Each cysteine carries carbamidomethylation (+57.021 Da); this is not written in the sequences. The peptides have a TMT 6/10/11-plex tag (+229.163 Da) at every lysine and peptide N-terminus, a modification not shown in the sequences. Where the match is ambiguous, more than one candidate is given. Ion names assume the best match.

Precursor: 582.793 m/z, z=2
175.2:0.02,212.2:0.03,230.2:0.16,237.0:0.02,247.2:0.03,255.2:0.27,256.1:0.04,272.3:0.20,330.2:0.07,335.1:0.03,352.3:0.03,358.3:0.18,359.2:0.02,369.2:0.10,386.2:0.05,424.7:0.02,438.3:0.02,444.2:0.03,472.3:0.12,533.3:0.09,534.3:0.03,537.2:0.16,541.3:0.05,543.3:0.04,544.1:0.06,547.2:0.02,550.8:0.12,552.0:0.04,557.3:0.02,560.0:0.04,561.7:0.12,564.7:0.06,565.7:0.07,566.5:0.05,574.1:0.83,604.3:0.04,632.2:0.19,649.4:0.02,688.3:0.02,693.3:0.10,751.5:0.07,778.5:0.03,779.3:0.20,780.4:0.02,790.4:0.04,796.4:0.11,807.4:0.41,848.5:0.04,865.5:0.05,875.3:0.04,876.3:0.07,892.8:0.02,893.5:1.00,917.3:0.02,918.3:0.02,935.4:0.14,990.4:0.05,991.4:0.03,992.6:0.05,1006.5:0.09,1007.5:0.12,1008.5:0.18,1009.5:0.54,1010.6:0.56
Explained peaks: [(175.2, "y(1)"), (255.2, "y(2)-NH3"), (272.3, "y(2)"), (330.2, "a(1)"), (358.3, "b(1)"), (359.2, "b(1) 13C"), (369.2, "y(3)-NH3"), (386.2, "y(3)"), (444.2, "a(2)"), (472.3, "b(2)"), (533.3, "y(4)"), (534.3, "y(4) 13C"), (574.1, "precursor-H2O++"), (604.3, "a(3)"), (632.2, "b(3)"), (693.3, "y(5)"), (779.3, "b(4)"), (780.4, "b(4) 13C"), (790.4, "y(6)-NH3"), (807.4, "y(6)"), (865.5, "a(5)"), (875.3, "b(5)-H2O"), (876.3, "b(5)-NH3"), (893.5, "b(5)"), (990.4, "b(6)"), (991.4, "b(6) 13C")]
Possible peptides: {"QNCFNPR": "very high"}
Molecular formula: C46[13C]4H78N15[15N]O14S; Theoretical neutral mass: 1163.5709 Da; Bonds covered: 6 of 6; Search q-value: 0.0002; Measured neutral mass: 1163.571 Da; Order not shown by the fragments: none

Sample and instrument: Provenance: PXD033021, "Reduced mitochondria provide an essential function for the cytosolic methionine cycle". Organism of origin: Paratrimastix pyriformis. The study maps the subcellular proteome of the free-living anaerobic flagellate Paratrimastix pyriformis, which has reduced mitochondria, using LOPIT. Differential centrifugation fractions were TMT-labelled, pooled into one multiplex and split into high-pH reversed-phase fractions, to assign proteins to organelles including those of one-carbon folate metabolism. Conditions of this sample: material: cells; tmt channels: differential centrifugation subcellular fractions (LOPIT). The proteins underwent trypsin digestion. The peptide ions were fragmented by CID; the mass spectrometer was Orbitrap Fusion. The fragment scans are low resolution (about ±0.5 m/z).